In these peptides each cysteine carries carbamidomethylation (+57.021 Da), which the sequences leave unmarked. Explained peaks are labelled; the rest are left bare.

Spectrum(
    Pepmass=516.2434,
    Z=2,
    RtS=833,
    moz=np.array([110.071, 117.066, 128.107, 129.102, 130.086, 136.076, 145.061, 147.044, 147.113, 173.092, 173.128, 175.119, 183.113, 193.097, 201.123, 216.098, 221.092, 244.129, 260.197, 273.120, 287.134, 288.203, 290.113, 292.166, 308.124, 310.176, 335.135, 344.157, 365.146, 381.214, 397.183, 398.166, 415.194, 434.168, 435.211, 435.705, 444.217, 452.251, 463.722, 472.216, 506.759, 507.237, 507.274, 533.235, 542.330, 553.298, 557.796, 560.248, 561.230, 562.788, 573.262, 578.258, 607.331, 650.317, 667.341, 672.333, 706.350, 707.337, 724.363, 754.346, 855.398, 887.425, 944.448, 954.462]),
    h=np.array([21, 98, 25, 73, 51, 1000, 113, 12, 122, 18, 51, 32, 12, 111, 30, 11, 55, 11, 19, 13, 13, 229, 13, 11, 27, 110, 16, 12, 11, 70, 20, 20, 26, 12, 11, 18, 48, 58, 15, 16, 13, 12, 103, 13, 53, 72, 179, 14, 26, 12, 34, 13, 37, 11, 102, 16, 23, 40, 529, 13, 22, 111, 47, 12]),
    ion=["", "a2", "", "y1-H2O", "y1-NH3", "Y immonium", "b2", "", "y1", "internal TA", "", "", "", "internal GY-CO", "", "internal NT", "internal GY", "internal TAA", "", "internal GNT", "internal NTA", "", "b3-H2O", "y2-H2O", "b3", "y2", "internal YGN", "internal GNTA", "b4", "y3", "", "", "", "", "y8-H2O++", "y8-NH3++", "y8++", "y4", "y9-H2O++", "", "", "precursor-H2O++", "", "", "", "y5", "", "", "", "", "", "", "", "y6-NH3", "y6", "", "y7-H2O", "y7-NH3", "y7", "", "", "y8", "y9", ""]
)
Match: SGYGNTAAYK, high, 99%
Mods: none; Calculated mass: 1030.4720 Da; Share of listed intensity explained: 74%; Bond coverage: 9 of 9; Observed mass: 1030.472 Da; Order not shown by the fragments: none

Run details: Protease for the digest: trypsin. Fragmentation by HCD; spectra measured on Orbitrap Exploris 480.